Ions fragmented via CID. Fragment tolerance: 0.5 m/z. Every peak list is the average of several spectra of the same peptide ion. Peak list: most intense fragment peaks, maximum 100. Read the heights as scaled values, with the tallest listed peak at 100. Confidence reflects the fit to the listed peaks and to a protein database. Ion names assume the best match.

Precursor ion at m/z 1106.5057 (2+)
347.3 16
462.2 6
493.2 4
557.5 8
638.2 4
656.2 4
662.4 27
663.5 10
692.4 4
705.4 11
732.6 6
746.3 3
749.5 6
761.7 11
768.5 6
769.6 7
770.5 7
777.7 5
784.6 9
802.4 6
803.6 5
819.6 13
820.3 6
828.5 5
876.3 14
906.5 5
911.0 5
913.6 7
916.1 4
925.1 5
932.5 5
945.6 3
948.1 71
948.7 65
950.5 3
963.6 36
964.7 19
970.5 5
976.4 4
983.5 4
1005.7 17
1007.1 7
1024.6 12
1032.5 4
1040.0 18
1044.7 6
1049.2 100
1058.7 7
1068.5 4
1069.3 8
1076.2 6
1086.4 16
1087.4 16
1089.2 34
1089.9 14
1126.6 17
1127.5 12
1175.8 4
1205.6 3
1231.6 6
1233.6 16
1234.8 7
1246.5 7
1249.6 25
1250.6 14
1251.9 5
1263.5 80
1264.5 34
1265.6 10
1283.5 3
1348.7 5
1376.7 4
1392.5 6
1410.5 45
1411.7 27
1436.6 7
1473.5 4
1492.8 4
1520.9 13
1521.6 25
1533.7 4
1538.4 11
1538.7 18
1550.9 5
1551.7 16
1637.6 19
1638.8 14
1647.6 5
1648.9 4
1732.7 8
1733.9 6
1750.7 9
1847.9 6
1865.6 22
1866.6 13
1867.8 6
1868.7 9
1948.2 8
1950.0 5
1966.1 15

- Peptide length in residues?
  Its length is 20 residues.

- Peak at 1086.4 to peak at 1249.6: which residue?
  The separation is 163.2, consistent with tyrosine (Y) at residue mass 163.1.

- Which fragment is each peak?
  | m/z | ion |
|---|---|
| 347.3 | y(3) +VTK |
| 662.4 | y(6) +SLD |
| 906.5 | y(8) +ED |
| 963.6 | y(9) +G |
| 1126.6 | y(10) +Y |
| 1263.5 | y(11) +H |
| 1410.5 | y(12) +F |
| 1538.7 | y(13) +Q |
| 948.1 | y(17)²⁺ |
| 1005.7 | y(18)²⁺ +D |
| 1049.2 | y(19)²⁺ +S |
| 802.4 | b(8) |
| 1086.4 | b(10) +FH |
| 1249.6 | b(11) +Y |
| 1865.6 | b(17) |
| 1246.5 | y(11)-NH3 |
| 1392.5 | y(12)-H2O |
| 1521.6 | y(13)-NH3 |
| 1040.0 | y(19)-H2O²⁺ |
| 656.2 | b(7)-H2O |
| 932.5 | b(9)-NH3 |
| 1068.5 | b(10)-H2O |
| 1069.3 | b(10)-NH3 |
| 1231.6 | b(11)-H2O |
| 1533.7 | b(14)-NH3 |
| 1847.9 | b(17)-H2O |
| 819.6 | y(14)²⁺ or b(15)²⁺ |
| 876.3 | y(15)²⁺ or b(16)²⁺ |
| 1637.6 | b(15) or y(14) |
| 1750.7 | b(16) or y(15) |
| 663.5 | y(6) M+1 |
| 964.7 | y(9) M+1 |
| 1127.5 | y(10) M+1 |
| 1250.6 | b(11) M+1 |
| 1264.5 | y(11) M+1 |
| 1411.7 | y(12) M+1 |
| 1866.6 | b(17) M+1 |

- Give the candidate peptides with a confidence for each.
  {"DSDGSIVQFHYGEDSLDVTK": 0.99}

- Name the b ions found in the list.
  b8, b10, b11 and b17.

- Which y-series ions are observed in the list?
  y3, y6, y8, y9, y10, y11, y12, y13, y17, y18 and y19.